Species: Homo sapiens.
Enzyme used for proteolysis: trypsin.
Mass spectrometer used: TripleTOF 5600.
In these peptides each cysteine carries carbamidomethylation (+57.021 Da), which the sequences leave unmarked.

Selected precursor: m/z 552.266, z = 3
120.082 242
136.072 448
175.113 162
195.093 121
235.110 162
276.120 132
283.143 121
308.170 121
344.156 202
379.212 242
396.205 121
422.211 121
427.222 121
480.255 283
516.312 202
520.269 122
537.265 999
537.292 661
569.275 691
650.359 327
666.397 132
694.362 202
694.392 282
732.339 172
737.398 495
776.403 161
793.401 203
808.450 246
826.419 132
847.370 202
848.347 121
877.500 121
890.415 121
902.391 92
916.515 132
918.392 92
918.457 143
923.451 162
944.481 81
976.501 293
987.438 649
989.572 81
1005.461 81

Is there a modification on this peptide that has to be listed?
No, none.

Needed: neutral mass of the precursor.
The calculation (m/z − 1.00728) × 3 returns 1653.776 Da.

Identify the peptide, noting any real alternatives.
HGINFYDASLGTFGR (very high)

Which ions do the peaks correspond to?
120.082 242 F immonium
136.072 448 unassigned
175.113 162 unassigned
195.093 121 unassigned
235.110 162 unassigned
276.120 132 unassigned
283.143 121 unassigned
308.170 121 b3
344.156 202 unassigned
379.212 242 y3
396.205 121 y8-NH3++
422.211 121 b4
427.222 121 unassigned
480.255 283 y4
516.312 202 unassigned
520.269 122 unassigned
537.265 999 unassigned
537.292 661 unassigned
569.275 691 b5
650.359 327 y6
666.397 132 unassigned
694.362 202 unassigned
694.392 282 unassigned
732.339 172 b6
737.398 495 y7
776.403 161 unassigned
793.401 203 unassigned
808.450 246 unassigned
826.419 132 unassigned
847.370 202 b7
848.347 121 unassigned
877.500 121 unassigned
890.415 121 unassigned
902.391 92 unassigned
916.515 132 unassigned
918.392 92 unassigned
918.457 143 unassigned
923.451 162 y9
944.481 81 unassigned
976.501 293 unassigned
987.438 649 b9-H2O
989.572 81 unassigned
1005.461 81 b9

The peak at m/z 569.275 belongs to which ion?
The m/z 569.275 peak is b5, meaning the first 5 residues (HGINF), charge 1+.

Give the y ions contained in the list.
y3, y4, y6, y7 and y9.

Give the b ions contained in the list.
b3, b4, b5, b6, b7 and b9.